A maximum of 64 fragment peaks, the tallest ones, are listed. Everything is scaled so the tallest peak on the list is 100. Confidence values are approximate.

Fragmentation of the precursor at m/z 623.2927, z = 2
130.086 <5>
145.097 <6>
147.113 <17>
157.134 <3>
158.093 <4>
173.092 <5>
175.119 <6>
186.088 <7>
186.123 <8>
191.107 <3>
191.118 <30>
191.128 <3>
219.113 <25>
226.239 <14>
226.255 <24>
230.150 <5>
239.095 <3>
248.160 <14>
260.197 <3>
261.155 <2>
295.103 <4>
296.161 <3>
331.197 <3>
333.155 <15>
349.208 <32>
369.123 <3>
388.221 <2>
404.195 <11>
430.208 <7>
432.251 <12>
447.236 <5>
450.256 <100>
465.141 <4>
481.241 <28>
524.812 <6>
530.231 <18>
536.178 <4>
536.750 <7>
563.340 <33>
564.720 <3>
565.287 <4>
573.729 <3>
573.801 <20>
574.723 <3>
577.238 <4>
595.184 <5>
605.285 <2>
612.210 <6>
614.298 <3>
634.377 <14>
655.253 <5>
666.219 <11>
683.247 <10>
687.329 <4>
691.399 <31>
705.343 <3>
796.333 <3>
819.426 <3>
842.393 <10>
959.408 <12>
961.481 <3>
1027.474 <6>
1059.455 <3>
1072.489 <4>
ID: FANAC[+47.9847]GAITTTK (prob. 90%)
Theoretical neutral mass: 1244.5707 Da; Matched intensity: 61%; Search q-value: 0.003; Order not fixed by the main ion series: F1-A2
Annotation:
130.086 <5> [y1-NH3]
145.097 <6> [?]
147.113 <17> [y1]
157.134 <3> [?]
158.093 <4> [int. AN-CO]
173.092 <5> [?]
175.119 <6> [?]
186.088 <7> [int. AN]
186.123 <8> [?]
191.107 <3> [?]
191.118 <30> [a2]
191.128 <3> [?]
219.113 <25> [b2]
226.239 <14> [?]
226.255 <24> [?]
230.150 <5> [y2-H2O]
239.095 <3> [?]
248.160 <14> [y2]
260.197 <3> [?]
261.155 <2> [?]
295.103 <4> [?]
296.161 <3> [?]
331.197 <3> [y3-H2O]
333.155 <15> [b3]
349.208 <32> [y3]
369.123 <3> [?]
388.221 <2> [?]
404.195 <11> [b4]
430.208 <7> [?]
432.251 <12> [?]
447.236 <5> [?]
450.256 <100> [y4]
465.141 <4> [?]
481.241 <28> [?]
524.812 <6> [?]
530.231 <18> [?]
536.178 <4> [?]
536.750 <7> [?]
563.340 <33> [y5]
564.720 <3> [?]
565.287 <4> [?]
573.729 <3> [?]
573.801 <20> [?]
574.723 <3> [?]
577.238 <4> [?]
595.184 <5> [b6-NH3]
605.285 <2> [?]
612.210 <6> [b6]
614.298 <3> [?]
634.377 <14> [y6]
655.253 <5> [a7]
666.219 <11> [b7-NH3]
683.247 <10> [b7]
687.329 <4> [?]
691.399 <31> [y7]
705.343 <3> [?]
796.333 <3> [b8]
819.426 <3> [?]
842.393 <10> [y8]
959.408 <12> [?]
961.481 <3> [?]
1027.474 <6> [y10]
1059.455 <3> [?]
1072.489 <4> [?]

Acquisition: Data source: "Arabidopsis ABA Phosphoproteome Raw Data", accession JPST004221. The analysed material came from Arabidopsis thaliana. Recorded for this sample: strain: Col-0; genotype: wild type; material: root; treatment: abscisic acid (ABA); dose: 50 µM; time: 0 min; extract: phosphopeptide enrichment (HAMMOC). Proteolysis: trypsin. These are HCD spectra acquired on Q Exactive.